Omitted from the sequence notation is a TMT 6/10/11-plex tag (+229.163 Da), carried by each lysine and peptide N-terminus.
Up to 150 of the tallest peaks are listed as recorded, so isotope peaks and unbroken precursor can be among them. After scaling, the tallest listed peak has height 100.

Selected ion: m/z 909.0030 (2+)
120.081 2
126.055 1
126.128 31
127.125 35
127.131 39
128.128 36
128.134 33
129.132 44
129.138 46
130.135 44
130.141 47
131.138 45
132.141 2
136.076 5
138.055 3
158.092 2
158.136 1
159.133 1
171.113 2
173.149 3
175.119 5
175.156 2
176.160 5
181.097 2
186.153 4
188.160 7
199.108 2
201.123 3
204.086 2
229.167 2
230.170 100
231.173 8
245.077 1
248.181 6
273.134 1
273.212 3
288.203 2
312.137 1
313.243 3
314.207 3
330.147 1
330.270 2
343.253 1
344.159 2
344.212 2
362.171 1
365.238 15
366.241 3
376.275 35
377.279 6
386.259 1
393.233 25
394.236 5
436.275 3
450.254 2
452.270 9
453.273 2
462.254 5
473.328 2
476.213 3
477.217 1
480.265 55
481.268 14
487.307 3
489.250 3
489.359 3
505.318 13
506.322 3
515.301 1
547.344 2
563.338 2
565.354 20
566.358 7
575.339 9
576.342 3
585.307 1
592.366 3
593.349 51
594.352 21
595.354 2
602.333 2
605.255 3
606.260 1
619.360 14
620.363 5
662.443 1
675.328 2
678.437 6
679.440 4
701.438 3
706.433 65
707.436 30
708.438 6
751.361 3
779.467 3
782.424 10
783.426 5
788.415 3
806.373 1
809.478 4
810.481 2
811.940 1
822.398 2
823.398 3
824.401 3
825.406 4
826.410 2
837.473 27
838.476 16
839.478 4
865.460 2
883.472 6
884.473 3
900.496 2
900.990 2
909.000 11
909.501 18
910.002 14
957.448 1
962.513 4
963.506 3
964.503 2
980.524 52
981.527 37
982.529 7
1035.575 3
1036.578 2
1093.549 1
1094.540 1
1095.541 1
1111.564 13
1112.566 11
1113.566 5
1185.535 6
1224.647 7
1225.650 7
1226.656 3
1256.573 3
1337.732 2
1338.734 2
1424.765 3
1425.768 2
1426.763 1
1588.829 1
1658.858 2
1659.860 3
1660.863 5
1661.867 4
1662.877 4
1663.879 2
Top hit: YSILMPTYNEK
Conf.: 99%
Mods: only the fixed ones
Molecular formula: C78[13C]8H135N15[15N]2O23S
Explained intensity: 89%
Measured neutral mass: 1815.991 Da
Ions assigned: 376.275 -> y1+; 505.318 -> y2+; 619.360 -> y3+; 782.424 -> y4+; 883.472 -> y5+; 980.524 -> y6+; 1111.564 -> y7+; 1224.647 -> y8+; 1337.732 -> y9+; 1424.765 -> y10+; 393.233 -> b1+; 480.265 -> b2+; 593.349 -> b3+; 706.433 -> b4+; 837.473 -> b5+; 1035.575 -> b7+; 487.307 -> y2-H2O+; 602.333 -> y3-NH3+; 865.460 -> y5-H2O+; 962.513 -> y6-H2O+; 1093.549 -> y7-H2O+; 462.254 -> b2-H2O+; 575.339 -> b3-H2O+; 365.238 -> a1+; 452.270 -> a2+; 565.354 -> a3+; 678.437 -> a4+; 809.478 -> a5+; 909.000 -> prec++; 171.113 -> int. PT-CO; 181.097 -> int. PT-H2O; 199.108 -> int. PT; 201.123 -> int. SI; 312.137 -> int. MPT-H2O; 314.207 -> int. SIL; 330.147 -> int. MPT; 344.159 -> int. PTY-H2O; 362.171 -> int. PTY; 476.213 -> int. PTYN; 605.255 -> int. PTYNE; 136.076 -> imm. Y; 230.170 -> cleaved tag; 126.128 -> reporter; 127.125 -> reporter; 127.131 -> reporter; 128.128 -> reporter; 128.134 -> reporter; 129.132 -> reporter; 129.138 -> reporter; 130.135 -> reporter; 130.141 -> reporter; 131.138 -> reporter; 132.141 -> reporter 13C; 231.173 -> cleaved tag 13C; 366.241 -> a1+ 13C; 377.279 -> y1+ 13C; 394.236 -> b1+ 13C; 453.273 -> a2+ 13C; 477.217 -> int. PTYN 13C; 481.268 -> b2+ 13C; 506.322 -> y2+ 13C; 566.358 -> a3+ 13C; 576.342 -> b3-H2O+ 13C; 594.352 -> b3+ 13C; 595.354 -> b3+ 13C2; 606.260 -> int. PTYNE 13C; 620.363 -> y3+ 13C; 679.440 -> a4+ 13C; 707.436 -> b4+ 13C; 708.438 -> b4+ 13C2; 783.426 -> y4+ 13C; 810.481 -> a5+ 13C; 838.476 -> b5+ 13C; 839.478 -> b5+ 13C2; 884.473 -> y5+ 13C; 909.501 -> prec++ 13C; 910.002 -> prec++ 13C2; 981.527 -> y6+ 13C; 982.529 -> y6+ 13C2; 1036.578 -> b7+ 13C; 1112.566 -> y7+ 13C; 1113.566 -> y7+ 13C2; 1225.650 -> y8+ 13C; 1226.656 -> y8+ 13C2; 1338.734 -> y9+ 13C; 1425.768 -> y10+ 13C; 1426.763 -> y10+ 13C2

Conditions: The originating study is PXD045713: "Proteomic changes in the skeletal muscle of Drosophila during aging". Species sampled: Drosophila melanogaster. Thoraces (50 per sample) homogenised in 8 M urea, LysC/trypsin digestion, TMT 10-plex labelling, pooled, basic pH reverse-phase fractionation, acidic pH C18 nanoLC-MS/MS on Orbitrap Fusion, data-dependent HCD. Experimental condition: run type: fraction series; strain: w1118; material: thorax (skeletal muscle), male; mixed conditions: age 1 week and 8 weeks; fraction: 9. Enzymatic digestion was performed using trypsin. Run on Orbitrap Fusion, fragmented with HCD.